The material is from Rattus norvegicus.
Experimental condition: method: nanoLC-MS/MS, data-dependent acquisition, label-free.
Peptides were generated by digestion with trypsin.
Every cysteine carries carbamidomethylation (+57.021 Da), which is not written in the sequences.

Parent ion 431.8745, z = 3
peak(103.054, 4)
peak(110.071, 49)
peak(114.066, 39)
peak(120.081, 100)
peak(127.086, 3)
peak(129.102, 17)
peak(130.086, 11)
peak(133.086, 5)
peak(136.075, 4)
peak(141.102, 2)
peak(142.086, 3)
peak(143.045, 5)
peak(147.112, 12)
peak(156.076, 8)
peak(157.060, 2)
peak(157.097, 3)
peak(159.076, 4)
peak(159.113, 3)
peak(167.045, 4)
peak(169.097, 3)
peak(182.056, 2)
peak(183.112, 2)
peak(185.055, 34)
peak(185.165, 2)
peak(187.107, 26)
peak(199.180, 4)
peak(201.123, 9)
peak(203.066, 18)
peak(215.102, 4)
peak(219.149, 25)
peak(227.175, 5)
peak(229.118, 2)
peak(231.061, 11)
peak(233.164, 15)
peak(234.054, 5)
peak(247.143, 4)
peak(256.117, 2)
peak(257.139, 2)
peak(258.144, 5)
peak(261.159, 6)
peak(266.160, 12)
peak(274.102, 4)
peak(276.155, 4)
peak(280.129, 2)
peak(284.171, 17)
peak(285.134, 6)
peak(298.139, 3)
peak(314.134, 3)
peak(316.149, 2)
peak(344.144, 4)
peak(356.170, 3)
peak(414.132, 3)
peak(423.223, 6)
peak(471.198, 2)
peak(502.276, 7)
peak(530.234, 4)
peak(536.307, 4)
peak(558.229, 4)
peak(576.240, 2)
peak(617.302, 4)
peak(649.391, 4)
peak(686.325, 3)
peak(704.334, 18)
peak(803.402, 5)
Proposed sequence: DDLFVSDAFHK
Confidence: almost certain, 99%
Precursor mass error: -1.6 ppm | Explained intensity: 68% | Cleavages seen: 8 of 10 | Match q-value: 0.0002 | Observed mass: 1292.602 Da | Order taken from the database: A8-F9
Assigned peaks:
- y1, 147.112
- y2, 284.171
- y4, 502.276
- y5, 617.302
- y6, 704.334
- y7, 803.402
- b2, 231.061
- b3, 344.144
- y1-H2O, 129.102
- y1-NH3, 130.086
- y2-H2O, 266.160
- y6-H2O, 686.325
- a2, 203.066
- a3, 316.149
- internal-VS-CO, 159.113
- internal-VS-H2O, 169.097
- internal-VS, 187.107
- internal-DL-CO, 201.123
- internal-FV-CO, 219.149
- internal-DL, 229.118
- internal-LF-CO, 233.164
- internal-FV, 247.143
- internal-FH-CO, 257.139
- internal-LF, 261.159
- internal-SDA, 274.102
- internal-FH, 285.134
- internal-AFH, 356.170
- internal-DAFH, 471.198
- imm. H, 110.071
- imm. F, 120.081